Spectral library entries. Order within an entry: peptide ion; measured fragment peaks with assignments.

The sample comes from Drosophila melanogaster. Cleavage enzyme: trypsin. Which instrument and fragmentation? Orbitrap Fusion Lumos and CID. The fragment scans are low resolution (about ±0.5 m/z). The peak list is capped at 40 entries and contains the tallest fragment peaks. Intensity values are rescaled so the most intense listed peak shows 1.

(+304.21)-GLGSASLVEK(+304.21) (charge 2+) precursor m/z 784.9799
1408.90	1.00,
776.01	0.45 precursor-H2O²⁺,
806.72	0.25,
989.65	0.25 b8,
1118.71	0.25 b9,
580.47	0.24 y2,
451.35	0.23 y1,
890.60	0.21 b7,
679.51	0.20 y3,
762.86	0.20,
1407.86	0.19,
1094.73	0.18 y8,
879.67	0.16 y5,
1336.89	0.13,
744.67	0.13,
1409.91	0.13,
1411.91	0.12,
773.03	0.12,
767.16	0.12,
1412.89	0.12,
690.42	0.11 b5,
770.23	0.10,
475.34	0.10 b2,
807.61	0.10,
1410.94	0.10,
739.90	0.10,
777.51	0.09 b6,
950.66	0.09 y6,
1414.90	0.09,
753.99	0.08,
706.20	0.08,
872.55	0.07 b7-H2O,
619.46	0.07 b4,
763.72	0.07,
753.18	0.07,
949.25	0.06,
1390.90	0.06,
1037.72	0.06 y7,
1264.83	0.06,
891.85	0.06
Assignment confidence: confident